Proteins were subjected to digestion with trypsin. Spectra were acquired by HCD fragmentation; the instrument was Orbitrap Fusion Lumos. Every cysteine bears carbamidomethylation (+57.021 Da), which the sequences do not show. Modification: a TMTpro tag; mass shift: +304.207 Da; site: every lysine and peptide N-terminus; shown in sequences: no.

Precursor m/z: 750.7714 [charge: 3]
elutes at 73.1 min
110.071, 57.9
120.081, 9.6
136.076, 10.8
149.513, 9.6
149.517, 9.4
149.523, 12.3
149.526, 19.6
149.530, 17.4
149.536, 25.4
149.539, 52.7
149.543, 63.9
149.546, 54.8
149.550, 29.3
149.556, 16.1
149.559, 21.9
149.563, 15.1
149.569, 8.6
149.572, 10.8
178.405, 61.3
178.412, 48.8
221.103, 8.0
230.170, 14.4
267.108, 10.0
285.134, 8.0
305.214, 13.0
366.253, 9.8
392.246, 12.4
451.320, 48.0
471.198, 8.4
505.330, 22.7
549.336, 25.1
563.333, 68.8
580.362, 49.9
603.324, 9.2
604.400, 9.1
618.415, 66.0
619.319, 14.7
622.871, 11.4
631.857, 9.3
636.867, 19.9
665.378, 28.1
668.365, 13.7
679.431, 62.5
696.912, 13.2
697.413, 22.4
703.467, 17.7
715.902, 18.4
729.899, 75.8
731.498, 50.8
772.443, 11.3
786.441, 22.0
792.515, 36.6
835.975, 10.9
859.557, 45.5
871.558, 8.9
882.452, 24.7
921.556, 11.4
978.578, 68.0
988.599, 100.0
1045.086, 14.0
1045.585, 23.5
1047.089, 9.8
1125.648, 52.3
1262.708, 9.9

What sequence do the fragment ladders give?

Since the precursor at m/z 750.7714 has charge 3+, its neutral mass is 2249.292 Da.

y ladder as read from the C-terminus, with water plus a proton (19.018) as the base:
y1 451.320: +432.302 = K(+304.21)
y2 580.362: +129.042 = E
y3 679.431: +99.069 = V
y4 792.515: +113.084 = L/I
y5 921.556: +129.041 = E
y6 978.578: +57.022 = G
y8 1262.708: +284.130 = possibly F + H
From the final y ion to the full peptide (MH+): 987.59 = a gap (residues unknown)

For the b series, read from the N-terminus and start from a proton (1.007):
b1 392.246: +391.239 = S with the terminal +304.21
b2 505.330: +113.084 = L/I
b3 618.415: +113.085 = L/I
b4 731.498: +113.083 = L/I
b5 859.557: +128.059 = Q
b6 988.599: +129.042 = E
b7 1125.648: +137.049 = H

Joining the ladders at b 1125.648 and y 978.578: 147.08 = F

Peptide matched to the spectrum: SLLLQEHFGEIVEK, computed mass 2249.292 Da. Note that the steps do not separate L from I.

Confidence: very strong, 99%
Labelled peaks: 110.071 (imm. H); 120.081 (imm. F); 267.108 (int(EH)); 285.134 (int(HF)); 305.214 (whole tag); 392.246 (b_1+); 451.320 (y_1+); 471.198 (int(EHFG)); 505.330 (b_2+); 563.333 (b_7++); 580.362 (y_2+); 618.415 (b_3+); 631.857 (y_8++); 636.867 (b_8++); 665.378 (b_9++); 679.431 (y_3+); 729.899 (b_10++); 731.498 (b_4+); 786.441 (b_11++); 792.515 (y_4+); 835.975 (b_12++); 859.557 (b_5+); 921.556 (y_5+); 978.578 (y_6+); 988.599 (b_6+); 1125.648 (b_7+); 1262.708 (y_8+)